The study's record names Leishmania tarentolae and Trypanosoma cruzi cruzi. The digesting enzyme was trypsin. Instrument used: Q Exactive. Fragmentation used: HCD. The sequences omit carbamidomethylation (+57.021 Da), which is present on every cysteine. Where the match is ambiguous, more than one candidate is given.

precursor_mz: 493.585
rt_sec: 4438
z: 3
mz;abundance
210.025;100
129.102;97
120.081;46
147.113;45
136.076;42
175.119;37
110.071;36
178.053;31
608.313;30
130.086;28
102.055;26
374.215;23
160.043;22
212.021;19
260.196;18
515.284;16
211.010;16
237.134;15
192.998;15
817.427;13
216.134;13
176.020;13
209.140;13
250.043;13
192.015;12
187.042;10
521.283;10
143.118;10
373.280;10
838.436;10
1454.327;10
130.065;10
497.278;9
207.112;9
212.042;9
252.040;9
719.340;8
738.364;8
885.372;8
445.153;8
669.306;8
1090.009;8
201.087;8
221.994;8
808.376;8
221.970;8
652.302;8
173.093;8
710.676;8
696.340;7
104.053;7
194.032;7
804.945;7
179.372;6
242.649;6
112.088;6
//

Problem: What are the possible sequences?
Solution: SKEGLM[Oxidation]DDDVLLK
Estimated probability: 0.99
Alternatives: none

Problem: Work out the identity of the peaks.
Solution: 102.055 is immonium E | 104.053 is immonium M | 129.102 is y1-H2O | 130.086 is y1-NH3 | 147.113 is y1 | 173.093 is b3 2+ | 216.134 is b2 | 260.196 is y2 | 373.280 is y3 | 497.278 is b5-H2O | 515.284 is b5 | 817.427 is y7
Likely co-fragmented peptide: HVMETAAESFAQR [z=3] - 175.119 is y1 | 237.134 is b2 | 374.215 is y3 | 521.283 is y4 | 608.313 is y5 | 669.306 is b6